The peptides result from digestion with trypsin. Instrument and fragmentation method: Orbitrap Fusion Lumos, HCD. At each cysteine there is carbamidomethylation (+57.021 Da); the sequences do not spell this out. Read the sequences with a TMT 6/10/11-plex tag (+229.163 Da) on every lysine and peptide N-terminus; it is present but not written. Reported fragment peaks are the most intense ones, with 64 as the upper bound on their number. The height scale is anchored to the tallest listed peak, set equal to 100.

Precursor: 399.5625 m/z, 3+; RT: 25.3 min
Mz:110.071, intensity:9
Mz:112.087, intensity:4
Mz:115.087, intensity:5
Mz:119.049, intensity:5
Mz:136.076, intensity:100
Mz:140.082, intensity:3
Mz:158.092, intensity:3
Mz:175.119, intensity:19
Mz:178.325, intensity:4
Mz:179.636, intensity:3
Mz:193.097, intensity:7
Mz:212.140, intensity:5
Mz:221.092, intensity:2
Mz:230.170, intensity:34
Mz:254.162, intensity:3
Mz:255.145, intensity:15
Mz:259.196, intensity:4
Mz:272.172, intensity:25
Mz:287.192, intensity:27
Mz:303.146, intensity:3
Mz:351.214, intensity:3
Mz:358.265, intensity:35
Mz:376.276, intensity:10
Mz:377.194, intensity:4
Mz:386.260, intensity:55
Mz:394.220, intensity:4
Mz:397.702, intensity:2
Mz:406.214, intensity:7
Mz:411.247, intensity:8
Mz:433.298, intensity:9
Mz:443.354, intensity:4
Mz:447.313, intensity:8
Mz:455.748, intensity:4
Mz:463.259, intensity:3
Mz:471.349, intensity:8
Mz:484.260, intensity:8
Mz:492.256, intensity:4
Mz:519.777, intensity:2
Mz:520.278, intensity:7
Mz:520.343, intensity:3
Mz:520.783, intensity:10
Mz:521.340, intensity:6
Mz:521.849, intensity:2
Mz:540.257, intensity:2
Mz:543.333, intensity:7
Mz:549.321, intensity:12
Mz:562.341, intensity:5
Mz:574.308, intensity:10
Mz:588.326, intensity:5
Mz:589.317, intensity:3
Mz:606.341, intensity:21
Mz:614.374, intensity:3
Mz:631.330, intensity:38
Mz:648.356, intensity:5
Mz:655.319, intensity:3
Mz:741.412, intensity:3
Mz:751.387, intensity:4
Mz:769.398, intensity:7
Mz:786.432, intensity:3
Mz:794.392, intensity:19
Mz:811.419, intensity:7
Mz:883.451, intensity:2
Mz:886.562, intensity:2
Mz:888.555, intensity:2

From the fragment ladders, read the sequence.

Precursor (3+) at m/z 399.5625: neutral mass 1195.666 Da.

y ladder (C-terminus first), start = water + proton (19.018):
y1 175.119: +156.101 = R
y2 272.172: +97.053 = P
y? 648.356: +376.184 = residues not identified by this step
y? 811.419: +163.063 = Y
Last y ion to MH+: 385.25 = maybe R, or G + V, after taking off the terminal +229.16; order not shown

b ladder from the N-terminus, baseline proton = 1.007:
b1 287.192: +286.185 = G with the terminal +229.16
b2 386.260: +99.068 = V
b3 549.321: +163.061 = Y
b4 606.341: +57.020 = G

Given the precursor mass, the b ion at 606.341 and the y ion at 272.172 break bonds that are 319.17 apart: maybe R + Y; order not shown

These steps get as far as GVYG{319.17}PR, leaving the gaps open.

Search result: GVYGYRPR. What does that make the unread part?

Gap 319.17 -> YR (319.164)
Total: 1195.666 Da calculated, 1195.666 Da from the precursor.

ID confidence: 0.99
Identified fragments: 112.087 immonium R-NH3, 136.076 immonium Y, 158.092 y1-NH3, 175.119 y1, 193.097 int. YG-CO, 221.092 int. YG, 230.170 cleaved tag, 254.162 y2-H2O, 255.145 y2-NH3, 259.196 a1, 272.172 y2, 287.192 b1, 358.265 a2, 377.194 int. GYR, 386.260 b2, 397.702 y6-NH3++, 406.214 y6++, 411.247 y3-NH3, 455.748 y7++, 463.259 b6++, 540.257 int. YGYR, 549.321 b3, 574.308 y4-NH3, 606.341 b4, 631.330 y5-NH3, 648.356 y5, 794.392 y6-NH3, 811.419 y6